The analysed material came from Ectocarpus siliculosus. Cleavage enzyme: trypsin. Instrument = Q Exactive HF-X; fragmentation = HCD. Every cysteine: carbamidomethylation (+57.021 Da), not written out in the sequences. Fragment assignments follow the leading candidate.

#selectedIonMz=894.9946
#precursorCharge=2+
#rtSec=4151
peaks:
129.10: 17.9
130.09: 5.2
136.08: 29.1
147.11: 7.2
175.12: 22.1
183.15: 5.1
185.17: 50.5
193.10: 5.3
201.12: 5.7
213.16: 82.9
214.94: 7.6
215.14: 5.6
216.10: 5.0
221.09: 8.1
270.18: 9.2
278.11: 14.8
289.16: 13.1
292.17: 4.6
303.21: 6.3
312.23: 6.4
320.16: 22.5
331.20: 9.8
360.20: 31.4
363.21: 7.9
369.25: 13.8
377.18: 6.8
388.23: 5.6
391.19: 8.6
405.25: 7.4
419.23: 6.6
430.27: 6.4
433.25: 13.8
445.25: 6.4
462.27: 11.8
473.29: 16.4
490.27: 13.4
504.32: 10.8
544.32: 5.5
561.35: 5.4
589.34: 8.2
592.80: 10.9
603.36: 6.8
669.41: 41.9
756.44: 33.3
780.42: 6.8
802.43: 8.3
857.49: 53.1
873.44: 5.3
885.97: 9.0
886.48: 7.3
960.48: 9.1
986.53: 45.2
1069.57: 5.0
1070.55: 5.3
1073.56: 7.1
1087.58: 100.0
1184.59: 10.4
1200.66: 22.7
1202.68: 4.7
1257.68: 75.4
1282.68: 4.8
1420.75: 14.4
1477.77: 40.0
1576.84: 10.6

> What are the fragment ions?
175.12 y1, 289.16 y2, 360.20 y3, 473.29 y4, 669.41 y6, 756.44 y7, 857.49 y8, 986.53 y9, 1087.58 y10, 1200.66 y11, 1257.68 y12, 1420.75 y13, 1477.77 y14, 1576.84 y15, 213.16 b2, 312.23 b3, 369.25 b4, 589.34 b6, 1069.57 y10-H2O, 1070.55 y10-NH3, 780.42 y15-NH3++, 185.17 a2, 886.48 p-NH3++, 193.10 internal GY-CO, 215.14 internal LT, 221.09 internal GY, 270.18 internal LVG, 278.11 internal GYG, 320.16 internal VGY, 377.18 internal VGYG, 433.25 internal LVGY, 136.08 imm Y

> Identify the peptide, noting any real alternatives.
VLVGYGLTETSPVIANR
Certainty: 0.99
Not ruled out: none